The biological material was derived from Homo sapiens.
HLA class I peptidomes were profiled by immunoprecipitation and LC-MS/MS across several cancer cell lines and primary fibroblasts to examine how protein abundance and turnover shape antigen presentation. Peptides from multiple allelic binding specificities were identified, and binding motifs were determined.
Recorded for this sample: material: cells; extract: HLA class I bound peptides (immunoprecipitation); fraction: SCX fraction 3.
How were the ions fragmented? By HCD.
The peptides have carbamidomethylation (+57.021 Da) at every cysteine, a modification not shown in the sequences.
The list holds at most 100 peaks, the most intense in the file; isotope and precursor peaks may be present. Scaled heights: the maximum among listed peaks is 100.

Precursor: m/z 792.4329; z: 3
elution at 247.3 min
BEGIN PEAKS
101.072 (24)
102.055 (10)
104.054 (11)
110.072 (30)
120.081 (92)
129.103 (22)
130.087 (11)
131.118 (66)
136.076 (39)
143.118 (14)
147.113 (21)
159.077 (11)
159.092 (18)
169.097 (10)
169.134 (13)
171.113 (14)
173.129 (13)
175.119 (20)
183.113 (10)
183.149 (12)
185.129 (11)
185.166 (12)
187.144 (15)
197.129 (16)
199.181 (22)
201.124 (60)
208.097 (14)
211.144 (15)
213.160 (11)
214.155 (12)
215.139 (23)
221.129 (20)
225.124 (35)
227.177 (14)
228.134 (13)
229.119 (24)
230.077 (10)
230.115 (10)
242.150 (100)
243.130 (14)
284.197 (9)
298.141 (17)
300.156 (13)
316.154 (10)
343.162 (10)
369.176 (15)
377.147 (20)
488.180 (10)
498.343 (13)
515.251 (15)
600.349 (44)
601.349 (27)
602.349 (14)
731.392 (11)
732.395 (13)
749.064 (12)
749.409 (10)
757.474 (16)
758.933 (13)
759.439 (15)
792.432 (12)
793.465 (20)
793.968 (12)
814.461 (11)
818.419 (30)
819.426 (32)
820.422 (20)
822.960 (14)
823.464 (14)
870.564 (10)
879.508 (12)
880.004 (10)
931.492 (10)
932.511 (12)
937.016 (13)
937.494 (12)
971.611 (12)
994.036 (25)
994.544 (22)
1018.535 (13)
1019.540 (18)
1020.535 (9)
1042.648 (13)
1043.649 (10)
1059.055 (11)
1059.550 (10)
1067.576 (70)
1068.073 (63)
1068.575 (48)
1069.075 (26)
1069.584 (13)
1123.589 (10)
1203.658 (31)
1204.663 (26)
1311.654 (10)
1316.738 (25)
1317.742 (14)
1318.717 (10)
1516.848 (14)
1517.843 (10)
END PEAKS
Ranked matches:
- IQFNDLQSLLCATLQ[Deamidated]NVLRK: moderate
- IQFNDLQ[Deamidated]SLLCATLQNVLRK: very low
Precursor neutral mass: 2374.277 Da
Fragment annotation (first sequence): 242.150 (b2) | 120.081 (F immonium) | 1067.576 (y18^2) | 1068.073 (y18^2 iso1) | 1068.575 (y18^2 iso2) | 225.124 (b2-NH3) | 1203.658 (y10) | 1069.075 (y18^2 iso3) | 1204.663 (y10 iso1) | 1316.738 (y11) | 994.036 (y17^2) | 101.072 (Q immonium) | 994.544 (y17^2 iso1) | 129.103 (y1-H2O) | 147.113 (y1) | 377.147 (internal FND) | 759.439 (y13^2 iso1) | 823.464 (y14^2 iso1) | 822.960 (y14^2) | 1317.742 (y11 iso1) | 1516.848 (y13) | 758.933 (y13^2) | 498.343 (y4-NH3) | 937.016 (y16^2) | 214.155 (a2) | 792.432 (precursor^3) | 879.508 (y15^2) | 1059.055 (y18-NH3^2) | 130.087 (y1-NH3) | 880.004 (y15^2 iso1) | 1059.550 (y18-NH3^2 iso1) | 343.162 (internal NDL) | 1517.843 (y13 iso1)